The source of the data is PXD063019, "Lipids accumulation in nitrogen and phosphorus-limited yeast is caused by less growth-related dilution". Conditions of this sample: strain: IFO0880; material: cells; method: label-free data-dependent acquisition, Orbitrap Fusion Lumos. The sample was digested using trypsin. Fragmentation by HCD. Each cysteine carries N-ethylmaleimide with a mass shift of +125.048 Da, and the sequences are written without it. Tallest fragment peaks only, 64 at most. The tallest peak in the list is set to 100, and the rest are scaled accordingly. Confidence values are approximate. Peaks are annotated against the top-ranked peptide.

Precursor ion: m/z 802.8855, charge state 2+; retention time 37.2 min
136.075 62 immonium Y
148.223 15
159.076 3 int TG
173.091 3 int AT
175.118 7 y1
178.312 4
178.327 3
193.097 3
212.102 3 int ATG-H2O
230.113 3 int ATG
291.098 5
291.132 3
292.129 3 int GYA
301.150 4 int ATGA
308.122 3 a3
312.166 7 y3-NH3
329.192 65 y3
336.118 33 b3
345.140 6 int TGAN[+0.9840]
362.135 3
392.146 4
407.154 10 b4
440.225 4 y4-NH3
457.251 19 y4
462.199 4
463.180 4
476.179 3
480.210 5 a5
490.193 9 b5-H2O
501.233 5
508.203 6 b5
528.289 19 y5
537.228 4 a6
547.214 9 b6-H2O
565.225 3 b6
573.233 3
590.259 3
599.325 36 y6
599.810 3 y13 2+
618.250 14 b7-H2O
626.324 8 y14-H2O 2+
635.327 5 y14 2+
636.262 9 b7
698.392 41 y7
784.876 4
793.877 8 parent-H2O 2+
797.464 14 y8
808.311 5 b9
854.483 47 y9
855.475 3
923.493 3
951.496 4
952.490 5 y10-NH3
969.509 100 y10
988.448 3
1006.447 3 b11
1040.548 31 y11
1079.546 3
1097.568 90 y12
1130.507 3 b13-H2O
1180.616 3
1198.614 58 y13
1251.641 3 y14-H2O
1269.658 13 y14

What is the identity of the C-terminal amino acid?
That is arginine (R).

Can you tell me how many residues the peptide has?
17 amino acid residues.

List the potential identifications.
1) DGYATGAN[+0.9840]GVVAAQPGR - 0.99

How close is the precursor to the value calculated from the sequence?
The calculated m/z comes out at 802.8868, for an error of -1.6 ppm.